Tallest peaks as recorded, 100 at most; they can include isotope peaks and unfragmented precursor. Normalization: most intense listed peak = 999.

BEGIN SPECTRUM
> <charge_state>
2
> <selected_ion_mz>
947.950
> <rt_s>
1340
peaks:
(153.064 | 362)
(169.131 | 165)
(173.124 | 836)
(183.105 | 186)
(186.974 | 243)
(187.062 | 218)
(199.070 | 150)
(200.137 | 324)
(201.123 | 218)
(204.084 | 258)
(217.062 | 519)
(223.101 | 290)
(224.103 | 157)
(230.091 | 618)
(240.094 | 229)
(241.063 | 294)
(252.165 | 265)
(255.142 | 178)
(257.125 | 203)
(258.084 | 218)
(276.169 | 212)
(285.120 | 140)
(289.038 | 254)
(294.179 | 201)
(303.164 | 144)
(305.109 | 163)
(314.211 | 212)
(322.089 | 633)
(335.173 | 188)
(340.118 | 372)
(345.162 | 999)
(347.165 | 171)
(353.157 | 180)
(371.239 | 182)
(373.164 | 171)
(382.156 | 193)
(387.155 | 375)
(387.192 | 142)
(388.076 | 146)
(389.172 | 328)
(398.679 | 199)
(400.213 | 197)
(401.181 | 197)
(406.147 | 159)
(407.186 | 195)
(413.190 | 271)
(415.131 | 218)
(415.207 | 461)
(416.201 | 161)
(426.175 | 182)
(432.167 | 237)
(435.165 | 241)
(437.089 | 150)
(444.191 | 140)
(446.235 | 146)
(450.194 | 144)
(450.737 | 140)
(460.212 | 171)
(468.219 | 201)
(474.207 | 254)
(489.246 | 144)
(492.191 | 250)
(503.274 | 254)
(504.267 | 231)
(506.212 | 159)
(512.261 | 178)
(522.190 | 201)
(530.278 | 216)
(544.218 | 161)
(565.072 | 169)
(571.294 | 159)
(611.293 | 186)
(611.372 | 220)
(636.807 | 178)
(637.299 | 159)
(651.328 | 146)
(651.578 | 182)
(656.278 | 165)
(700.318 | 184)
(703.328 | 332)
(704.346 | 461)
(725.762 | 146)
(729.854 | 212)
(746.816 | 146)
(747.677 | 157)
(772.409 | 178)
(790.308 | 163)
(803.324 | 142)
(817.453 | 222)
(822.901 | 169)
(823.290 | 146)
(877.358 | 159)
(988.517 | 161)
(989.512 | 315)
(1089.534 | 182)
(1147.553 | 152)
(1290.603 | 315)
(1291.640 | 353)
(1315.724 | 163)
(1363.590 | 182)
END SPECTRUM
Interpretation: ALC[Carbamidomethyl]M[Oxidation]LSNTTAIAEAWAR 0.90
Modified residues: carbamidomethylation on C3 and oxidation on M4
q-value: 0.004
Residues whose order the peaks leave open: A1-C3, L5-T8, T9-E13, A14-R17
Annotated peaks: 345.162 b(3); 415.207 y(3)-NH3; 503.274 y(4); 492.191 b(4); 988.517 y(9)

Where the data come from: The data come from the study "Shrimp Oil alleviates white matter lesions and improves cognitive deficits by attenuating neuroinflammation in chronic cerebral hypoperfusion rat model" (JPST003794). Sample conditions: organism: Rattus norvegicus; material: brain; group: 0.5A. The digest was prepared with trypsin.